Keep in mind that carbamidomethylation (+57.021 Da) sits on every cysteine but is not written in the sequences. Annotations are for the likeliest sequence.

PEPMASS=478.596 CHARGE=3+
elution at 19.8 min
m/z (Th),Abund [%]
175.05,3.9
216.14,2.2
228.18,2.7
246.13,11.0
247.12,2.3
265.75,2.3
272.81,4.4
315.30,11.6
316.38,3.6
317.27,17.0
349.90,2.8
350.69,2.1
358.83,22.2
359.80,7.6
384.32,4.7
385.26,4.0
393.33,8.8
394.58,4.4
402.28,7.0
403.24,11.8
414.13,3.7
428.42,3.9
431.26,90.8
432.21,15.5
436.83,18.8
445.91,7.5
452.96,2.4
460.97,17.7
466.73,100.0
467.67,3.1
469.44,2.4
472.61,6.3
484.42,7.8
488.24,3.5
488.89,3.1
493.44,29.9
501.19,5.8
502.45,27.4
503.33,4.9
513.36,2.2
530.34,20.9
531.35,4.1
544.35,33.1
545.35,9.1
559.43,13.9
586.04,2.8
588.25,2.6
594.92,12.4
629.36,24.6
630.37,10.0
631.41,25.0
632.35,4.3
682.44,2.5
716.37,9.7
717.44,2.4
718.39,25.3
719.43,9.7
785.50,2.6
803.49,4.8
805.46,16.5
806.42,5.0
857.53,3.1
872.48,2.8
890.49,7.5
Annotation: y1 175.05, y4(2+) 216.14, y2 246.13, b3 or b6(2+) 315.30, y3 317.27, b7(2+) 358.83, b4-H2O 384.32, b8-H2O(2+) 393.33, y8(2+) 403.24, y4 431.26, y4 isotope 432.21, b9-H2O(2+) 436.83, b9(2+) 445.91, y9(2+) 452.96, b10-H2O(2+) 493.44, b10(2+) 502.45, b5 530.34, b5 isotope 531.35, y5 544.35, y5 isotope 545.35, b11(2+) 559.43, b12(2+) or y12-H2O(2+) 594.92, b6 629.36, y6 631.41, y6 isotope 632.35, b7 716.37, b7 isotope 717.44, y7 718.39, y7 isotope 719.43, b8 803.49, y8 805.46, y8 isotope 806.42, b9-H2O 872.48, b9 890.49
Peptide matches:
  KVSSQVSSSLNAAR | almost certain
Formula: C58H104N20O22; Calculated mass: 1432.7634 Da; Matched intensity: 69%; Protein: HdeD domain-containing protein (H641_01763, U1FFQ5); Residues: 168-181; Taxon: Cutibacterium granulosum; Precursor neutral mass: 1432.766 Da; Order not fixed by the main ion series: K1-Q5

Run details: The sample was prepared from Cutibacterium granulosum DSM 20700. Proteolysis: trypsin. Tandem mass spectra were obtained on Orbitrap Fusion Lumos by means of CID fragmentation. Fragment m/z values are accurate only to about 0.5.